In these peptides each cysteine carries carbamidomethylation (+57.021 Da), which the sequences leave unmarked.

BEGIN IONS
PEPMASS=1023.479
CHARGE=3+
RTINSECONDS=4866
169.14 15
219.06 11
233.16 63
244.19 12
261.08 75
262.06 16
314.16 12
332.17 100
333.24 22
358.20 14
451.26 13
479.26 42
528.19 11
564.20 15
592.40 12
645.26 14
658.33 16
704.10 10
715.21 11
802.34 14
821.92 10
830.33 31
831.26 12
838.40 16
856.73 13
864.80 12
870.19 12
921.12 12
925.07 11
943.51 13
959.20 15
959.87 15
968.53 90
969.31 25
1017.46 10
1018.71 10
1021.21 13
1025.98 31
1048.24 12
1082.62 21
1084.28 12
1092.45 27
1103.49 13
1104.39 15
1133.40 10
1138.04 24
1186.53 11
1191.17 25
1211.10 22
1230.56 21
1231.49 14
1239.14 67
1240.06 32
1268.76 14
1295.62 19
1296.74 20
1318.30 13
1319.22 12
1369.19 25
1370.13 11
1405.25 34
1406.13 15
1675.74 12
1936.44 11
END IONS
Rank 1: M[+15.9949]IAFIGGAQIDPYGNVNSTCIGDYHNPK (confidence 0.99)
Monoisotopic mass: 3067.4168 Da | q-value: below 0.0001 | Taxon: Filifactor alocis | Residues whose order the peaks leave open: M1-I2, G6-Q9, G14-T19, G22-D23, Y24-H25, P27-K28
Peak labels: 233.16 [a2], 244.19 [y2], 261.08 [b2], 314.16 [b3-H2O], 332.17 [b3], 358.20 [y3], 479.26 [b4], 592.40 [b5], 658.33 [y5], 830.33 [y7], 831.26 [y7 iso1], 838.40 [y15^2+], 943.51 [y8], 959.87 [y17-NH3^2+ or y17-H2O^2+], 968.53 [y17^2+], 1025.98 [y18^2+], 1082.62 [y19^2+], 1103.49 [y9], 1133.40 [b11], 1186.53 [y10-H2O], 1230.56 [b12], 1231.49 [b12 iso1], 1239.14 [y23^2+], 1295.62 [y24^2+], 1369.19 [y25^2+], 1675.74 [y15]

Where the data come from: The sample originates from Filifactor alocis. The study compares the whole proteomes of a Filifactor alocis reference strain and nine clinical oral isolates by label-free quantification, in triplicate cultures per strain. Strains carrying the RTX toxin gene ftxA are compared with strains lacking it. Experimental condition: material: cells; medium: fastidious anaerobe agar; time: 3 days; extract: tryptic digest (PreOmics iST). The digestion used trypsin. Fragmentation by HCD; spectra measured on Orbitrap Fusion. Fragment tolerance: 0.5 m/z.